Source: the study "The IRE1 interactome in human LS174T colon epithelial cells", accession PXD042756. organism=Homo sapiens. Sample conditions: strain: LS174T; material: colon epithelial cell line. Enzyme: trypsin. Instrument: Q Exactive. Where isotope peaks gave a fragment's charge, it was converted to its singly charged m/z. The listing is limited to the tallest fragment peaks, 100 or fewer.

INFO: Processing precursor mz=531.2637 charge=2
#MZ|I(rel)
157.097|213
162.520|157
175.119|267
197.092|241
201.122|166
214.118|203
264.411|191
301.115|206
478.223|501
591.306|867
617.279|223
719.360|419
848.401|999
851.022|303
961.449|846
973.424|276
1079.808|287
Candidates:
1. VNEQLSSER, 0.99
Monoisotopic mass: 1060.5149 Da
Share of listed intensity explained: 58%
Bonds covered: 5 of 8
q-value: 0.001
Source protein: Centrosomal protein of 131 kDa (CEP131, Q9UPN4)
Residues: 985-993
Taxon: Homo sapiens
What each peak is: y1 at 175.119 | y4 at 478.223 | y5 at 591.306 | y6 at 719.360 | y7 at 848.401 | b2 at 214.118 | b2-NH3 at 197.092 | int. LS at 201.122